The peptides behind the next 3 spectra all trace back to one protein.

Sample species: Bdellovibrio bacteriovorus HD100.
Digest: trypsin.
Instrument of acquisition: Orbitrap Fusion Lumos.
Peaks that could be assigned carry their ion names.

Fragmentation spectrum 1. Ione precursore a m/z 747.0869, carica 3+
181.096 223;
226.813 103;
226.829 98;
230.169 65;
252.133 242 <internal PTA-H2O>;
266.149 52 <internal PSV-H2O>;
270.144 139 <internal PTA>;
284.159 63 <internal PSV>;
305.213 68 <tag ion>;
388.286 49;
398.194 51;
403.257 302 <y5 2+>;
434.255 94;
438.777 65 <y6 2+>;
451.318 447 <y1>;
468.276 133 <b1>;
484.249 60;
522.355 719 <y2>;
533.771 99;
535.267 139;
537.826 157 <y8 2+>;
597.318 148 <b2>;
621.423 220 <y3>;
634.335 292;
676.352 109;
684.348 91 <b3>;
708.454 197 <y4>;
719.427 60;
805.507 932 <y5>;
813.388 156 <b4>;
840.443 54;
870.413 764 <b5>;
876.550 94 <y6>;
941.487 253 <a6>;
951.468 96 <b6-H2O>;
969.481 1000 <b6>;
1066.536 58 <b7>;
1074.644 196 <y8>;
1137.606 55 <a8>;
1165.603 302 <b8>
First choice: [TMTpro]-YESEGVPVPTAPSVAK[TMTpro] (99%)

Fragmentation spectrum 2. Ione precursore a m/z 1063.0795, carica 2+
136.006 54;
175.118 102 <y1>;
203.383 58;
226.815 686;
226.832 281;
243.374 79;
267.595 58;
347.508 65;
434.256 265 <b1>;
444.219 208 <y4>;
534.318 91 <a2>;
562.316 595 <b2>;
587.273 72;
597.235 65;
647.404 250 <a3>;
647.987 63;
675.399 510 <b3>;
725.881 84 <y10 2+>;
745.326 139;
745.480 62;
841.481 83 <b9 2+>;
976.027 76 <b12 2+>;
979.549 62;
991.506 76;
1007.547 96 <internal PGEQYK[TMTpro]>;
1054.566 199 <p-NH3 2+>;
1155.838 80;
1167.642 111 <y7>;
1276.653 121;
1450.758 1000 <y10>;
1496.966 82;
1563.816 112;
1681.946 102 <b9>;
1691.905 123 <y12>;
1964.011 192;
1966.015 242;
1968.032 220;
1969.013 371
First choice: [TMTpro]-EQIPGEQYK[TMTpro]PGDR (99%)

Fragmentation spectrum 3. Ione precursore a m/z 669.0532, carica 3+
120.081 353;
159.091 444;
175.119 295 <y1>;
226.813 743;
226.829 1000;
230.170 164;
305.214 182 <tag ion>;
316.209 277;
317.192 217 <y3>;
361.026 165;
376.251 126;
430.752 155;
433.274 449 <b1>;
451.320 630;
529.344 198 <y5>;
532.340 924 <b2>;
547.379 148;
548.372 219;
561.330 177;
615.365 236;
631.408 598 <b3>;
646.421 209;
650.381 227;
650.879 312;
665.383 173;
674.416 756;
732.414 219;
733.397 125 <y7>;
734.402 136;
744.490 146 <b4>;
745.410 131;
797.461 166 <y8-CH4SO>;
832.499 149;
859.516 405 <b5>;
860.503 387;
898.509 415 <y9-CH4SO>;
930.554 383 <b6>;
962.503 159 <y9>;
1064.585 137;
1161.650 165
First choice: [TMTpro]-QVVIDAITQGM[Oxidation]LVAAR (99%)

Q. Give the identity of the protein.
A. Transcription termination/antitermination protein NusA (nusA, Q6MMS7).

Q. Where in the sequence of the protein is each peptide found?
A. QVVIDAITQGMLVAAR (25-40), EQIPGEQYKPGDR (171-183), YESEGVPVPTAPSVAK (419-434).

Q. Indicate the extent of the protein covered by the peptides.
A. 45 of its 462 residues (10%).